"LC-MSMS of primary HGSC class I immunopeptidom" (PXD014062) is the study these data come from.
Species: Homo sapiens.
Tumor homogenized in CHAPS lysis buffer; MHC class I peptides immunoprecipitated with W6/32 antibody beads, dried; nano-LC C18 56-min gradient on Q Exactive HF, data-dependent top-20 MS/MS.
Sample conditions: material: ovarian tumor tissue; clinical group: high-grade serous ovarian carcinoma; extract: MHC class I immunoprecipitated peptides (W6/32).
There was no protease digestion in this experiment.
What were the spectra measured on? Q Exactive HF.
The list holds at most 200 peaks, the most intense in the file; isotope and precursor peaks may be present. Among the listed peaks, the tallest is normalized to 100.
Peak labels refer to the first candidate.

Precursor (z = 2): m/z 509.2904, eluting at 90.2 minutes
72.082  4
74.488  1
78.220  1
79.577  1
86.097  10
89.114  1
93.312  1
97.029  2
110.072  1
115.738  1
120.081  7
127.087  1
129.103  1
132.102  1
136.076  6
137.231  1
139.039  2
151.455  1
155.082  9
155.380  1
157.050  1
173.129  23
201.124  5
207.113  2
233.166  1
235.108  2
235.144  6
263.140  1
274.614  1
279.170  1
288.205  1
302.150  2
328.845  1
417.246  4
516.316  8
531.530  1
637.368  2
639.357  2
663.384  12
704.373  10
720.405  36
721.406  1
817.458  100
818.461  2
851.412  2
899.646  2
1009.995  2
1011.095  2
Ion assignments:
132.10,y1 +L
288.21,y2 +R
417.25,y3 +E
516.32,y4 +V
663.38,y5 +F
720.41,y6 +G
817.46,y7 +P
201.12,b2 +SI
173.13,a2
127.09,internal PG-CO
155.08,internal PG
302.15,internal PGF
72.08,imm V
86.10,imm L/I
120.08,imm F
721.41,y6 isotope
818.46,y7 isotope
Candidates:
#1 SIPGFVERL, very strong
Calculated mass: 1016.5655 Da | Precursor mass error: +0.8 ppm | Share of listed intensity explained: 80% | Cleavages seen: 7 of 8 | Source protein: Short transient receptor potential channel 4-associated protein (TRPC4AP, Q8TEL6) | Organism: Homo sapiens | Measured neutral mass: 1016.566 Da | Residues the ladder does not order: S1-I2